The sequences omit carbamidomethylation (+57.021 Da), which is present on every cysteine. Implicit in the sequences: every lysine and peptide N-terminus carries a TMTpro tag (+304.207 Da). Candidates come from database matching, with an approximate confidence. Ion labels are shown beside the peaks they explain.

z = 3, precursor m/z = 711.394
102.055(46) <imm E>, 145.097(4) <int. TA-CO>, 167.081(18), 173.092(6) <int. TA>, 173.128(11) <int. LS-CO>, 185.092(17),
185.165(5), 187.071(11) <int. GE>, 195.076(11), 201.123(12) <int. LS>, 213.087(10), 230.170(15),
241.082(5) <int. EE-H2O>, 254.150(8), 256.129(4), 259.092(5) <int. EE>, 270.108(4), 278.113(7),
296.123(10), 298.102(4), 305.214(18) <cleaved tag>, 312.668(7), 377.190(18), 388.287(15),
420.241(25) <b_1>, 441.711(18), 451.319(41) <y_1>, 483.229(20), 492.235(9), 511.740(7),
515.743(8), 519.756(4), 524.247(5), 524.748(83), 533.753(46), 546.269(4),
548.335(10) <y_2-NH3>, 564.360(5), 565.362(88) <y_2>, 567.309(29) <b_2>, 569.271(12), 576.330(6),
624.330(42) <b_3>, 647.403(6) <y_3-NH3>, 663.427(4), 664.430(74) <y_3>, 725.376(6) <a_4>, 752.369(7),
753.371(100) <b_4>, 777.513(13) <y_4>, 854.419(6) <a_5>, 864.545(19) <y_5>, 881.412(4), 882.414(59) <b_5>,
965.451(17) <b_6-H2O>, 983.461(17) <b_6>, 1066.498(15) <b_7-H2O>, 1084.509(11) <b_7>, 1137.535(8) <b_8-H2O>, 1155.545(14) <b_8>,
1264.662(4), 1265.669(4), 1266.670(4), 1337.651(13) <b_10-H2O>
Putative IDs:
1. DFGEETTALSIVNK (99%)
Mods: only the fixed ones; Molecular formula: C82[13C]14H156N18[15N]4O31; Explained intensity: 64%; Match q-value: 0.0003

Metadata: Source species: Arabidopsis thaliana. Conditions of this sample: material: seedlings; medium: MS solid medium. The protein sample was treated with trypsin for digestion. Fragmentation was carried out by HCD, with Q Exactive HF as the instrument.